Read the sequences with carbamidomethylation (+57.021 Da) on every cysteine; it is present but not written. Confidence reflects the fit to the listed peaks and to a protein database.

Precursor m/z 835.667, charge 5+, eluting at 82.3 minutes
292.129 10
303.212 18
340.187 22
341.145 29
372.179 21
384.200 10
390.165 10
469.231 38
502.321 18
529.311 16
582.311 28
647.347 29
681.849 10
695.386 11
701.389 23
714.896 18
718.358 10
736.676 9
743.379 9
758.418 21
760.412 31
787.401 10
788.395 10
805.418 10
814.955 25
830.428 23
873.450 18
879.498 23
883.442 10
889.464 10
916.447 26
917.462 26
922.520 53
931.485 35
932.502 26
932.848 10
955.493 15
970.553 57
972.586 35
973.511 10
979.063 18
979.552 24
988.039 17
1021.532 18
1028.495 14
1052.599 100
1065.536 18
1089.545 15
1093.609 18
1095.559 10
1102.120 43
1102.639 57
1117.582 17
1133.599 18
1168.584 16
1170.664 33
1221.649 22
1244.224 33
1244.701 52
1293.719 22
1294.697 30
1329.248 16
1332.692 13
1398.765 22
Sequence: LLAETGTTLHMVLHAVFHVFLSKISGQRDIVIGSVTAGR, highly likely, 90%
Modified residues: none
Molecular formula: C188H309N53O52S
Calculated monoisotopic mass: 4173.2885 Da
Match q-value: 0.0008
From protein: Surfactin synthase subunit 2 (srfAB, Q04747)
Protein positions: 2321-2359
Order not fixed by the main ion series: L1-M11, V12-H14, V16-F17, S22-K23, G26-D29, I30-I32, G33-R39
Marked peaks: int(VFH) at 384.200, y7 at 647.347, y14^2+ at 714.896, y15^2+ at 758.418, y16^2+ at 814.955, y18^2+ at 922.520, y19-NH3^2+ at 970.553, y10 at 972.586, y19^2+ at 979.063, y20^2+ at 1052.599, y21-NH3^2+ at 1093.609, y21^2+ at 1102.120, b11 at 1168.584, y22^2+ at 1170.664, y24^2+ at 1293.719, y25^2+ at 1329.248

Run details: The sample under study is from Bacillus subtilis. The sample: extract: phosphopeptide enrichment. Cleaved with trypsin. Instrument for these spectra: TripleTOF 5600.